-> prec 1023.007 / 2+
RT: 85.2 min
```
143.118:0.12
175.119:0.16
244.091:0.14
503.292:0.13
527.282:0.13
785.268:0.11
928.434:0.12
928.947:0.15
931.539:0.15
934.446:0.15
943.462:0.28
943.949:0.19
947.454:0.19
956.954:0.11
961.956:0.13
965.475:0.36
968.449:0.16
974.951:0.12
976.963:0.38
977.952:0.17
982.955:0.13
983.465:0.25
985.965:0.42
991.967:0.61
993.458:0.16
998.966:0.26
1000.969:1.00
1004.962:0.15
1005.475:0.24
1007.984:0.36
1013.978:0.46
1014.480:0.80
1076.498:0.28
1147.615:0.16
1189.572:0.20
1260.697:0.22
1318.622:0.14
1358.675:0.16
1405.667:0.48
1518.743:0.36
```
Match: ALENVLSEIENTNDLQSR
Confidence: 0.85
Not ruled out: none close
Calculated monoisotopic mass: 2044.0073 Da
Share of listed intensity explained: 20%
Cleavages seen: 8 of 17
Precursor neutral mass: 2043.999 Da
Assignments:
```
143.118:0.12 <?>
175.119:0.16 <y1+>
244.091:0.14 <?>
503.292:0.13 <y4+>
527.282:0.13 <b5+>
785.268:0.11 <?>
928.434:0.12 <?>
928.947:0.15 <?>
931.539:0.15 <?>
934.446:0.15 <?>
943.462:0.28 <?>
943.949:0.19 <?>
947.454:0.19 <y8+>
956.954:0.11 <?>
961.956:0.13 <?>
965.475:0.36 <?>
968.449:0.16 <?>
974.951:0.12 <?>
976.963:0.38 <?>
977.952:0.17 <?>
982.955:0.13 <?>
983.465:0.25 <?>
985.965:0.42 <?>
991.967:0.61 <?>
993.458:0.16 <?>
998.966:0.26 <?>
1000.969:1.00 <?>
1004.962:0.15 <?>
1005.475:0.24 <?>
1007.984:0.36 <?>
1013.978:0.46 <?>
1014.480:0.80 <?>
1076.498:0.28 <y9+>
1147.615:0.16 <?>
1189.572:0.20 <y10+>
1260.697:0.22 <?>
1318.622:0.14 <y11+>
1358.675:0.16 <?>
1405.667:0.48 <y12+>
1518.743:0.36 <y13+>
```

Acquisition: Sample: Saccharomyces cerevisiae. Conditions of this sample: material: mitochondria; genotype: fmp40 deletion; method: Orbitrap Exploris 480, DDA positive mode. The proteins were cleaved with trypsin. Peptide fragmentation: HCD.